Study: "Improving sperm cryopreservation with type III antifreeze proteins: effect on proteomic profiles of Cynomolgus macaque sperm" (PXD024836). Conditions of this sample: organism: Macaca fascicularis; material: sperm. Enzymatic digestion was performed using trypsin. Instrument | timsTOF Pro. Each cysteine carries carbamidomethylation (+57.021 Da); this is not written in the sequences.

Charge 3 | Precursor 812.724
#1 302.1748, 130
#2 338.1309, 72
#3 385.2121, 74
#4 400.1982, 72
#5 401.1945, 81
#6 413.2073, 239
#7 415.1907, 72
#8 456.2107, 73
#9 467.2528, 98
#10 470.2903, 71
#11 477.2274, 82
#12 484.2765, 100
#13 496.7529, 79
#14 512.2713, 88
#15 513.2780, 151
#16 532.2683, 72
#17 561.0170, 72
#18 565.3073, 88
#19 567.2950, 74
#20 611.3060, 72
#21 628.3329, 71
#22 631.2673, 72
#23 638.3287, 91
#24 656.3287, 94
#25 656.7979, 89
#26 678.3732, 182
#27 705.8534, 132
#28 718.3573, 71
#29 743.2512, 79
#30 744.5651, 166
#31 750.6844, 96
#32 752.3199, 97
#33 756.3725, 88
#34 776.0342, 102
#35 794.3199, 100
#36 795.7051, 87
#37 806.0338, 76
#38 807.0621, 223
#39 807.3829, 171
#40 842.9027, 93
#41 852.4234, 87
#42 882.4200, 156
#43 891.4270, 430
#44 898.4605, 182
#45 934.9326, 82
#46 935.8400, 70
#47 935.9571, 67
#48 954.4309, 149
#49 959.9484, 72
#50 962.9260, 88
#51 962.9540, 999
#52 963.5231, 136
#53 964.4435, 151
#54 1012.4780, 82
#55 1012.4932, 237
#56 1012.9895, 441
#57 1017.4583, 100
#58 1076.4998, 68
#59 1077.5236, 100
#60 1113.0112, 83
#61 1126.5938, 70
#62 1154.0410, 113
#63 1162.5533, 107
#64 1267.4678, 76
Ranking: {"IGNQVGSPESGHFYGLDLYGGLR": "90%"}
Modifications: none | Matched intensity: 41% | Bonds covered: 9 of 22 | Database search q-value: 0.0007 | Neutral mass: 2435.150 Da | Cleavage: one end was not made by the enzyme
Interpreted peaks:
ion	m/z
y(4)-NH3	385.2121
b(4)	413.2073
b(5)	512.2713
y(5)	565.3073
y(11)-H2O²⁺	628.3329
b(7)-H2O	638.3287
b(7)	656.3287
y(12)²⁺	705.8534
precursor-NH3³⁺	807.0621
b(9)	882.4200
y(18)-NH3²⁺	954.4309
y(18)²⁺	962.9540
y(9)	963.5231
y(19)²⁺	1012.4932
y(19)²⁺+i	1012.9895
y(20)²⁺	1076.4998
y(10)	1126.5938